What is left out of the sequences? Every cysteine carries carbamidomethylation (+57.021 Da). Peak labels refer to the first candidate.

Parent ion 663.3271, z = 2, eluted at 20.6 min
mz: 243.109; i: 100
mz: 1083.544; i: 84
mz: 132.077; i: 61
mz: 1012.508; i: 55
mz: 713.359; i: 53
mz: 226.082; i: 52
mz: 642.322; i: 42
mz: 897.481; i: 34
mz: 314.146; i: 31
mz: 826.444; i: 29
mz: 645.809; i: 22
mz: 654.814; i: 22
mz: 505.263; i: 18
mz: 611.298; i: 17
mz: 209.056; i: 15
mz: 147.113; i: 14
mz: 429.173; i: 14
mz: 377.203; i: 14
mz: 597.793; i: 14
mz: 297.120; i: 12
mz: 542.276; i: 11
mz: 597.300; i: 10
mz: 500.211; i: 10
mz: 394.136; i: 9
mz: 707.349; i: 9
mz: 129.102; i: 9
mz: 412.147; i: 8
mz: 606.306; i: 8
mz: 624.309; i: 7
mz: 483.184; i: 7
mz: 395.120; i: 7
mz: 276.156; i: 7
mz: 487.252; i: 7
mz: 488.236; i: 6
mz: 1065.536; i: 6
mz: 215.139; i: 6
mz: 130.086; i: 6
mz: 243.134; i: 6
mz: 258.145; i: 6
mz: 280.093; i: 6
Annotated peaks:
- y1-H2O, 129.10
- y1-NH3, 130.09
- y1, 147.11
- b2-NH3, 226.08
- b2, 243.11
- y2-H2O, 258.15
- y2, 276.16
- b3-NH3, 297.12
- b3, 314.15
- y3, 377.20
- b4-NH3, 412.15
- b4, 429.17
- b5-NH3, 483.18
- y4-H2O, 487.25
- y4-NH3, 488.24
- b5, 500.21
- y4, 505.26
- y10^2, 542.28
- y11-H2O^2, 597.30
- y11-NH3^2, 597.79
- y11^2, 606.31
- y5-H2O, 624.31
- y5, 642.32
- parent-NH3^2, 654.81
- y6, 713.36
- y7, 826.44
- y8, 897.48
- y9, 1012.51
- y10-H2O, 1065.54
- y10, 1083.54
Possible peptides:
1) NQADALAHQTEK, 99%
PTMs: none
Formula: C54H88N18O21
Monoisotopic mass: 1324.6371 Da
Precursor error: +1.9 ppm
Explained intensity: 82%
Backbone bonds with an ion: 11 of 11
Taxon: Sulfurospirillum multivorans
Precursor neutral mass: 1324.640 Da

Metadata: The study's record names Sulfurospirillum multivorans and Sulfurospirillum cavolei NBRC 109482. Conditions of this sample: material: cells; extract: crude extract, short SDS gel cleanup. Peptides were generated by digestion with trypsin. Instrument used: Orbitrap Fusion. Fragmentation used: HCD.